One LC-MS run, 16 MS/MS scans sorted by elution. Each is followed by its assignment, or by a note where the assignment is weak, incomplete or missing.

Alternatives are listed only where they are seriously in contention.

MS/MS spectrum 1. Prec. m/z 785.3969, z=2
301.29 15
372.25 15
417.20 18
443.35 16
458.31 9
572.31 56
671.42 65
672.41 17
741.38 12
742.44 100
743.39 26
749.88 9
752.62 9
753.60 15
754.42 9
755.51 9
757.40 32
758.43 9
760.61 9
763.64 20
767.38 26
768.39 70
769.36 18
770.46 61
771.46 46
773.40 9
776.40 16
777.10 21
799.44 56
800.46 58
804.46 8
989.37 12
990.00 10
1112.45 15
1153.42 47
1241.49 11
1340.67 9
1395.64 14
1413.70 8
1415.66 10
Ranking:
#1 (tmt)-VETMNYADIER, moderate
Fragment matches: 1153.42 b8, 417.20 y3, 776.40 parent-18^2, 301.29 a1, 1112.45 y9, 1395.64 b10, 1241.49 y10, 458.31 b2, 804.46 b5

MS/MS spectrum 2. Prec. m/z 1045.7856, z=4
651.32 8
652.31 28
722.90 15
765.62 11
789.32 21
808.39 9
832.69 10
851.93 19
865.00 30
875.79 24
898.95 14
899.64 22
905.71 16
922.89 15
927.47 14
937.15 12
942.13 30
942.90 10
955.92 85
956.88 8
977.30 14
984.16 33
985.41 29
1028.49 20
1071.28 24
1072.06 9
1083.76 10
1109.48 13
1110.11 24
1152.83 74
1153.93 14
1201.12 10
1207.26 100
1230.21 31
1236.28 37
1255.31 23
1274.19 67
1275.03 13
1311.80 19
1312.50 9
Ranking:
#1 (tmt)-K(tmt)K(tmt)SPATPQAK(tmt)PDGAAGMAAEEEEDEYSGGLC(nem) at M+1, very strong
Formula: C168[13C]16H292N40[15N]4O61S2
Intensity explained: 45%
Bonds covered: 13 of 30
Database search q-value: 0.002
Organism: Mus musculus
Fragment matches: 1207.26 b26^3, 1152.83 b25^3, 1274.19 b29^3, 1236.28 b27^3, 985.41 b21^3, 875.79 b18^3, 1255.31 b28^3, 789.32 b15^3, 1028.49 b22^3, 1311.80 b30^3, 1083.76 b12^2, 808.39 b16^3, 651.32 b6^2

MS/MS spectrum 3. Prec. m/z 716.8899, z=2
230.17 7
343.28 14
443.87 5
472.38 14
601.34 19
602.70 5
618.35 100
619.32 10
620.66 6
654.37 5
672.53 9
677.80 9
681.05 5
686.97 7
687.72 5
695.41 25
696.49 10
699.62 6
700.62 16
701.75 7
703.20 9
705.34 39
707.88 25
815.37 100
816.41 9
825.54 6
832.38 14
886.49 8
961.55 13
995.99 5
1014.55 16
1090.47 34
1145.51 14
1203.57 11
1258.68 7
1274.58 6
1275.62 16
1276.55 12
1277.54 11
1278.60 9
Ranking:
#1 (tmt)-IQ(deam)EVDAQMLR, very strong
Formula: C58[13C]4H106N15[15N]O20S
Precursor mass error: +4.0 ppm
Intensity explained: 66%
Bonds covered: 9 of 9
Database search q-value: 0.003
Organism: Mus musculus
Fragment matches: 815.37 b5, 618.35 y5, 1090.47 y9, 707.88 parent-18^2, 601.34 b3, 1014.55 b7, 700.62 b4, 832.38 y7, 1145.51 b8, 343.28 b1, 472.38 b2, 961.55 y8, 619.32 y5 13C, 816.41 b5 13C, 672.53 a4, 886.49 b6, 1258.68 b9, 701.75 b4 13C

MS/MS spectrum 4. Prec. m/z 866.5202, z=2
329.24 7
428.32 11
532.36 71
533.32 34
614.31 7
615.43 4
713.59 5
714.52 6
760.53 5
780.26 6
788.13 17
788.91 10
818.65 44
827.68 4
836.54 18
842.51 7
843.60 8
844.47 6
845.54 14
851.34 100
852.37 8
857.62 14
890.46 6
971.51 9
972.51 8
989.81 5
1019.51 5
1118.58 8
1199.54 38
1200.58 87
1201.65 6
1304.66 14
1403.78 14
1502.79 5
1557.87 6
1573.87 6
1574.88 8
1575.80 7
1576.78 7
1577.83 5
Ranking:
#1 (tmt)-VVWVEEIDK(tmt)R at M+1, weak
#2 (tmt)-VVWVEELDK(tmt)R at M+1, weak
Fragment matches, assuming the first: 532.36 y2, 1199.54 b8, 428.32 b2, 971.51 b6, 614.31 b3, 842.51 b5, 329.24 b1, 713.59 b4, 760.53 y4

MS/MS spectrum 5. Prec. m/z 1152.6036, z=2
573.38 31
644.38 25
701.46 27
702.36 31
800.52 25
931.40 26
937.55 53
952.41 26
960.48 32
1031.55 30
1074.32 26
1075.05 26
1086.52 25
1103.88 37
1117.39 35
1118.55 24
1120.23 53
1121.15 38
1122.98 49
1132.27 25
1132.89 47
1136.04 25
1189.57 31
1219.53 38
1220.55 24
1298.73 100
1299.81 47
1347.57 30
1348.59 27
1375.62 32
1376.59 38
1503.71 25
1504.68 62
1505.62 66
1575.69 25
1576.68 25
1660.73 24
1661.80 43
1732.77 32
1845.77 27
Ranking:
#1 (tmt)-MVLAGVGVEHEHLVEC(nem)AR at M+1, moderate
Fragment matches: 573.38 b3, 702.36 y5, 1347.57 y10, 1348.59 y10 13C, 701.46 b5, 952.41 y7, 644.38 b4, 1503.71 y12, 800.52 b6

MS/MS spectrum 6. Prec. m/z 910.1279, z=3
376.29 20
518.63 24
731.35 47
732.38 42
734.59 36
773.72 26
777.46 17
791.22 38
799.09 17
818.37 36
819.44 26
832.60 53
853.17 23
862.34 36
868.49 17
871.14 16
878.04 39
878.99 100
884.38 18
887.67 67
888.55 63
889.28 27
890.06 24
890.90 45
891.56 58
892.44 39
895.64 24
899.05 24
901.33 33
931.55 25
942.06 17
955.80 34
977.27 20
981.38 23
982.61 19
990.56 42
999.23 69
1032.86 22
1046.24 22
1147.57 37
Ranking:
#1 (tmt)-EVC(nem)VSGGDHTQLTDLSPEEK(tmt) at M+1, strong
Formula: C110[13C]8H189N27[15N]2O42S
Intensity explained: 27%
Bonds covered: 6 of 19
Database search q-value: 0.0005
Organism: Mus musculus
Fragment matches: 999.23 b16^2, 731.35 y4, 791.22 b12^2, 1147.57 y8, 734.59 b11^2, 818.37 y5, 955.80 b15^2, 931.55 y6, 899.05 b14^2, 376.29 y1

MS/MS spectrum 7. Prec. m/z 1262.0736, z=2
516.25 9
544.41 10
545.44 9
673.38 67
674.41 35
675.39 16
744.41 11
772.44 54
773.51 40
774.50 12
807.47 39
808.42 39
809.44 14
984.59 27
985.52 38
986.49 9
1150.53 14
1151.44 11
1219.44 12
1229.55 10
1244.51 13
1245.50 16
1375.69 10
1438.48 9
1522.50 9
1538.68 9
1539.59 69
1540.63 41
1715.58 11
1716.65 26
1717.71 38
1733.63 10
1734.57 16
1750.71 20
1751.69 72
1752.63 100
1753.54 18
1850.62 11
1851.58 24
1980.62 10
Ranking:
#1 (tmt)-QWEVPDTASEC(nem)DSLNSSSGR at M+1, weak
#2 (tmt)-QWEVPDTASEC(nem)DSLN(deam)SSSGR, weak
Organism: Mus musculus
Fragment matches, assuming the first: 673.38 b3, 772.44 b4, 807.47 y8, 674.41 b3 13C, 984.59 b6, 1750.71 y16, 1150.53 y10, 744.41 a4, 1151.44 y10 13C, 1733.63 y16-17, 544.41 b2, 1538.68 y14, 516.25 a2

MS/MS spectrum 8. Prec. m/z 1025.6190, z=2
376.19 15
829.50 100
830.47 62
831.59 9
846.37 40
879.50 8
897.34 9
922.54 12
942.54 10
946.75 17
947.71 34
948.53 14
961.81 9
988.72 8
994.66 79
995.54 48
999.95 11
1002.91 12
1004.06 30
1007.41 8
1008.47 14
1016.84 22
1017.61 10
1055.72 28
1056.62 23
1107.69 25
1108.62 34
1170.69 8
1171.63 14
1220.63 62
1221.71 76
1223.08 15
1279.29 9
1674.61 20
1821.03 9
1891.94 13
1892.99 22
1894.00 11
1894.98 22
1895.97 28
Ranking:
#1 (tmt)-EYK(tmt)DIIPNIEK(tmt) at M+1, very strong
Formula: C86[13C]12H160N17[15N]3O26
Intensity explained: 51%
Bonds covered: 6 of 10
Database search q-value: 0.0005
Organism: Mus musculus
Fragment matches: 829.50 y5, 994.66 b4, 830.47 y5 13C, 1220.63 b6, 995.54 b4 13C, 846.37 y10^2, 1055.72 y7, 1107.69 b5, 1056.62 y7 13C, 376.19 y1, 942.54 y6, 879.50 b3, 1170.69 y8

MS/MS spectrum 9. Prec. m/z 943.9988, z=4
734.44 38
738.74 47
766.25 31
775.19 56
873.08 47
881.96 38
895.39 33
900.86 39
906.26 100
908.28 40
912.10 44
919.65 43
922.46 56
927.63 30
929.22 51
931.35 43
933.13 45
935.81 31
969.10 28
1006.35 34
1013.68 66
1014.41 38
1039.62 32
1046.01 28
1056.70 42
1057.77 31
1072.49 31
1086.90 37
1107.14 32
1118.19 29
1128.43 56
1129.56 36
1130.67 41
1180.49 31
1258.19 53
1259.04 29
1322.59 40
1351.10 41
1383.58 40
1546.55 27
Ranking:
#1 (tmt)-VLSPAEC(nem)PQLRPPGAAVATTSLEGPQLSQESQR at M+1, strong
Formula: C159[13C]4H268N45[15N]O54S
Intensity explained: 15%
Bonds covered: 6 of 32
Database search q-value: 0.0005
Organism: Mus musculus
Fragment matches: 775.19 b11^2, 1056.70 b18^2, 1322.59 b23^2, 734.44 y6, 1107.14 b19^2, 1072.49 y9

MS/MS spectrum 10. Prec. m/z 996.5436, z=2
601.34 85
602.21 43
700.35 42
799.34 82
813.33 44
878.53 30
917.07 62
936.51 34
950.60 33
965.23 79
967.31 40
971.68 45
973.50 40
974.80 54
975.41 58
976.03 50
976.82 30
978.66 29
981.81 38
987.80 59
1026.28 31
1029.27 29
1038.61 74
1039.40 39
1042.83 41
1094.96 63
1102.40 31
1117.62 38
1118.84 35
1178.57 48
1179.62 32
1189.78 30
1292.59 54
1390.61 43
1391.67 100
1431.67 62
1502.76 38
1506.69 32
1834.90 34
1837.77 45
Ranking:
#1 (tmt)-QQDVLC(nem)FLEANK(tmt) at M+1, weak
Fragment matches: 601.34 b3, 1178.57 y7, 813.33 b5, 1390.61 y9, 602.21 b3 13C, 700.35 b4, 950.60 y6, 1179.62 y7 13C

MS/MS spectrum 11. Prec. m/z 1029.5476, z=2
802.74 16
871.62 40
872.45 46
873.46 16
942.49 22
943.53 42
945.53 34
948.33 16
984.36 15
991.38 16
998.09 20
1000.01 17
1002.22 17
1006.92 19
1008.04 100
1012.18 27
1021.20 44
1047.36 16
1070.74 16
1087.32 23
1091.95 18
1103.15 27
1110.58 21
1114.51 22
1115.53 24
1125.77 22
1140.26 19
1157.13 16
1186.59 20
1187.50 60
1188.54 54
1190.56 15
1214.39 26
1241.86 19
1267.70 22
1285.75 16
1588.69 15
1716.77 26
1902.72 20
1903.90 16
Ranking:
#1 (tmt)-IQC(nem)MLQDVGSALATPR at M+1, weak
#2 (tmt)-VERSAEGIGLPMERER, very weak
Fragment matches, assuming the first: 943.53 b5, 871.62 y9, 1267.70 b8-18, 1114.51 y11, 1186.59 b7, 1285.75 b8

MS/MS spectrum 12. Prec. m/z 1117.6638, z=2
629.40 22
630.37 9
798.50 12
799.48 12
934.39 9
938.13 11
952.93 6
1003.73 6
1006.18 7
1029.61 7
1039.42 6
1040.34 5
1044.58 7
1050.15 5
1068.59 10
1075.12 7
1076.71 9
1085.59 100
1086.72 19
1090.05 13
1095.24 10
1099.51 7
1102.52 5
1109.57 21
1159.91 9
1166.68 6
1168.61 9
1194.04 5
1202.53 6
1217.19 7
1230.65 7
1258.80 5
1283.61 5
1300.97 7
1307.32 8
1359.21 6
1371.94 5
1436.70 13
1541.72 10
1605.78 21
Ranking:
#1 (tmt)-ILGLGDLGVYGM(ox)GIPVGK(tmt) at M+1, moderate
Fragment matches: 629.40 y4, 799.48 y6, 798.50 b6, 630.37 y4 13C, 1230.65 b10, 1003.73 y8, 1166.68 y9

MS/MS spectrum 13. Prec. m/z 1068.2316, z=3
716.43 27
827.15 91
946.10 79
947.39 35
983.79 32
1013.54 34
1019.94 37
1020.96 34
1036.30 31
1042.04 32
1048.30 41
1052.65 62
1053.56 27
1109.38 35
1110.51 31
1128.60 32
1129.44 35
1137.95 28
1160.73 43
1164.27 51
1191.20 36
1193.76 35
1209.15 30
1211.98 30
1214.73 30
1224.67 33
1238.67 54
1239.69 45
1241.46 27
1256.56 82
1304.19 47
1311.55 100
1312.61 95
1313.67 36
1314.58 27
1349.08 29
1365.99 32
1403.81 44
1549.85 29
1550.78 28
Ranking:
#1 (tmt)-GGQPWQLIEPVDGFHPNEVASLLQANR at M+1, weak
Fragment matches: 1311.55 y12, 1312.61 y12 13C, 827.15 y15^2, 946.10 b15^2, 1238.67 b9, 1239.69 b9 13C, 1109.38 b8, 1365.99 y24^2, 1110.51 b8 13C, 1214.73 y11, 1549.85 b12, 1349.08 b23-17^2 or b23-18^2, 1550.78 b12 13C

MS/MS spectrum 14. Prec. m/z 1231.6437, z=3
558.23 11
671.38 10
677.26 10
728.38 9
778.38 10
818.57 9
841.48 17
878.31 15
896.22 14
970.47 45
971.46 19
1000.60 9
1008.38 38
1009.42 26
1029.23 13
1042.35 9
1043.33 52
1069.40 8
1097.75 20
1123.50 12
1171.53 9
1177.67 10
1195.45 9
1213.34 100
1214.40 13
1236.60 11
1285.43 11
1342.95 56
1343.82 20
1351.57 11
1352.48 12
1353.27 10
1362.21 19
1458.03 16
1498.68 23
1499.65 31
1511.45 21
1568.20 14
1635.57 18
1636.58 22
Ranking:
#1 (tmt)-EQALGLEPTLGQLLGVAHHFDLDTETPANGYR at M+1, very strong
Formula: C161[13C]4H256N43[15N]O52
Intensity explained: 66%
Bonds covered: 16 of 31
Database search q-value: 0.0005
Organism: Mus musculus
Fragment matches: 1342.95 b23^2, 970.47 b7, 1008.38 y9, 1499.65 b26-18^2 or b26-17^2, 1009.42 y9 13C, 1498.68 y13, 1636.58 y14 13C, 1511.45 y28^2, 1097.75 b19^2, 971.46 b7 13C, 1635.57 y14, 841.48 b6, 1458.03 b25^2, 1568.20 y29^2, 1029.23 b18^2, 1123.50 y10, 1285.43 b22^2, 1351.57 y12, 558.23 b3, 1236.60 y11, 778.38 y7, 677.26 y6, 1177.67 y21^2, 671.38 b4, 818.57 y14^2, 1171.53 b20^2, 1000.60 y18^2, 728.38 b5, 1069.40 y30^3

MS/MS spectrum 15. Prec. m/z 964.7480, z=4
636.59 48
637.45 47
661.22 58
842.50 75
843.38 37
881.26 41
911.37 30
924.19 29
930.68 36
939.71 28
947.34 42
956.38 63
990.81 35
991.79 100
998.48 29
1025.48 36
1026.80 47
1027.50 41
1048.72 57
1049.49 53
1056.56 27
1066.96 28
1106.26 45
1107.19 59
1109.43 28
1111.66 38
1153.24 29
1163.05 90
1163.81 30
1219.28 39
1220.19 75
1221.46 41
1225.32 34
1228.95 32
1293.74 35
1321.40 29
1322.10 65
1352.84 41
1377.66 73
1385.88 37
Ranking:
#1 (tmt)-AVSPEEMLQGFLNNN(deam)SHLDK(tmt)DC(nem)GELILQR at M+1, very weak
#2 (tmt)-AVSPEEMLQGFLNN(deam)NSHLDK(tmt)DC(nem)GELILQR at M+1, very weak
#3 (tmt)-AVSPEEMLQGFLN(deam)NNSHLDK(tmt)DC(nem)GELILQR at M+1, very weak
Fragment matches, assuming the first: 1163.05 y17^2, 842.50 b6, 661.22 y14^3, 1048.72 y15^2, 881.26 y20^3, 1219.28 y18^2, 843.38 b6 13C, 924.19 y21^3, 1321.40 y20^2, 1056.56 y8

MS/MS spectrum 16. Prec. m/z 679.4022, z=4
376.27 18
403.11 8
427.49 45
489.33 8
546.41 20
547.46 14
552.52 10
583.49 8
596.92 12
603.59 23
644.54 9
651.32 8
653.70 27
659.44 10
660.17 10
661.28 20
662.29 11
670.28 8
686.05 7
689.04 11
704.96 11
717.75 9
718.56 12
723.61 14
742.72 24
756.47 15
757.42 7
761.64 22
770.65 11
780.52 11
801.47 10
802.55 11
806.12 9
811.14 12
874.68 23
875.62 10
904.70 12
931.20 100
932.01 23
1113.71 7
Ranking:
#1 (tmt)-TISQAAYEVSFLAHIPPLGLK(tmt) at M+1, very strong
Formula: C122[13C]8H207N27[15N]2O33
Intensity explained: 54%
Bonds covered: 12 of 20
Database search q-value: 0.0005
Organism: Mus musculus
Fragment matches: 931.20 b15^2, 427.49 y6^2, 874.68 b14^2, 761.64 y12^2 or b12-18^2, 546.41 y3, 376.27 y1, 756.47 y5, 811.14 y13^2, 704.96 b11-18^2, 770.65 b12^2, 801.47 b6, 659.44 y4 or b4, 552.52 y8^2, 644.54 y10^2, 806.12 b13^2, 489.33 y2, 686.05 y17^3, 757.42 y5 13C

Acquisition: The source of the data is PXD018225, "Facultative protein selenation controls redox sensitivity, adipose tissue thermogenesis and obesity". organism=Mus musculus. Proteolysis was carried out with trypsin. Peptides were fragmented with CID and the spectra were recorded on LTQ Orbitrap Velos. Fragment m/z values are accurate only to about 0.5.